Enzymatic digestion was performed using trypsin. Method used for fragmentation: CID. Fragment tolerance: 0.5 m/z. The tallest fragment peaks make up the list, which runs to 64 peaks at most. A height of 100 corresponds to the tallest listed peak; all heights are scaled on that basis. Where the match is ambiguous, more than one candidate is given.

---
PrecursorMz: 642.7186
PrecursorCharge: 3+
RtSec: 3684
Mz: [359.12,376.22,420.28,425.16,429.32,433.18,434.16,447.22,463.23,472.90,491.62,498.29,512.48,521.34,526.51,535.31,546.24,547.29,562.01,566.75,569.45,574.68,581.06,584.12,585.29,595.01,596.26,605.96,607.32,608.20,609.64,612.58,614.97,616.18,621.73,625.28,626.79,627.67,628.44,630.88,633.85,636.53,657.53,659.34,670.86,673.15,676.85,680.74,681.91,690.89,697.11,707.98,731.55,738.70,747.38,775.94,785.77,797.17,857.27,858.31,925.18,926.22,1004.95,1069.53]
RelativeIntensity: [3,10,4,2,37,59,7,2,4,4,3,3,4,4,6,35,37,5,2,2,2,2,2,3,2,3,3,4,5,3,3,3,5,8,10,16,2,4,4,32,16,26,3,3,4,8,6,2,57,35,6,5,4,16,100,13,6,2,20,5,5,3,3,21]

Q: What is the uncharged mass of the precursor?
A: 1925.134 Da, found by subtracting 1.00728 from the m/z and multiplying the difference by 3.

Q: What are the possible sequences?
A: (tmt)-SAPVINNGSPTILGK(tmt), high

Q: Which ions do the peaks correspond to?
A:
y1	376.22
y6++	429.32
y2	433.18
y2 isotope	434.16
b9++	535.31
y3	546.24
y3 isotope	547.29
b11-H2O++	625.28
parent-H2O+++	636.53
y4	659.34
b12-H2O++	681.91
b12++	690.89
b13++	747.38
b14++	775.94
y6	857.27
y6 isotope	858.31
b9	1069.53

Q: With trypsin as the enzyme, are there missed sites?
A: It has none.

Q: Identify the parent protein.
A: Metastasis-associated protein MTA1 (Mta1, Q8K4B0), residues 568 to 582.